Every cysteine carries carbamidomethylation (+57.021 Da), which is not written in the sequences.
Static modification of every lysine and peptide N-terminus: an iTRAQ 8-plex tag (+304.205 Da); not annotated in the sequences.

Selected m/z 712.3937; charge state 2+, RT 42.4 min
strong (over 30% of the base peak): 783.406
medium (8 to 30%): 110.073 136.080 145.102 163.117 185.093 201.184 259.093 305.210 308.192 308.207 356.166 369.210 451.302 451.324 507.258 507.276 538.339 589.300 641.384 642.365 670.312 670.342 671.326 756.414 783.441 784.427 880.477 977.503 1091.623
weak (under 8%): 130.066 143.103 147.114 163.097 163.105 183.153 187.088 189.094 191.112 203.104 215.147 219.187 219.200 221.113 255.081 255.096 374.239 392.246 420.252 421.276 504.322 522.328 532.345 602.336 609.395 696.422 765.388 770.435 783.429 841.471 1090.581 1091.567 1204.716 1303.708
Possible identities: {"SDYLPPILTT": 0.90}
Formula: C59[13C]7H106N13[15N]O20
Theoretical neutral mass: 1422.7913 Da
Precursor error: -13.0 ppm
Explained intensity: 14%
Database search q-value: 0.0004
Measured neutral mass: 1422.773 Da
Peak annotations: 203.104 [y2-H2O], 221.113 [y2], 392.246 [b1], 507.276 [b2], 641.384 [y6], 670.342 [b3], 783.429 [b4], 880.477 [b5]

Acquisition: The sample derives from Arachis hypogaea. Conditions of this sample: run type: fraction series; material: shell; extract: high-pH reversed-phase peptide fraction; itraq channels: mixed treatment conditions. The peptides result from digestion with trypsin. The instrument used was TripleTOF 5600.